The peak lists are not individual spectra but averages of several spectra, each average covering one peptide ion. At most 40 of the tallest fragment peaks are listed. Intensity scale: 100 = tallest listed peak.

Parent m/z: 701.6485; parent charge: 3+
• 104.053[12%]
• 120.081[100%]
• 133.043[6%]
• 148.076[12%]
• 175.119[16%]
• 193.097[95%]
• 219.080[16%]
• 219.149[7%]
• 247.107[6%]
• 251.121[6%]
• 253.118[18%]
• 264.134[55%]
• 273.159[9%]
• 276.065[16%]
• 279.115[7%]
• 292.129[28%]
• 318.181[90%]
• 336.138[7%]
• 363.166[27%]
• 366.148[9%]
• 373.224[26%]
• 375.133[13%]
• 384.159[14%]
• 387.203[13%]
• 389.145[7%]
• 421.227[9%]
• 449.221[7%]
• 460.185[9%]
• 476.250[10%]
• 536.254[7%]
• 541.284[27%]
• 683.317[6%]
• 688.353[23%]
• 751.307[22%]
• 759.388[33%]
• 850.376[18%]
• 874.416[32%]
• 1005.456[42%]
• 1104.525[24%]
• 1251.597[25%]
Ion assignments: 175.119 y1; 541.284 y5; 688.353 y6; 759.388 y7; 874.416 y8; 1005.456 y9; 1104.525 y10; 1251.597 y11; 104.053 imm. M; 120.081 imm. F
Ranked matches:
* (cm)-YAALC(cm)DVFVMDAFGTAHR, very likely
Calculated mass: 2101.9237 Da | Bond coverage: 8 of 17 | From protein: Phosphoglycerate kinase (pgk, P0A799)

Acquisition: The analysed material came from Escherichia coli. Acquired with HCD fragmentation.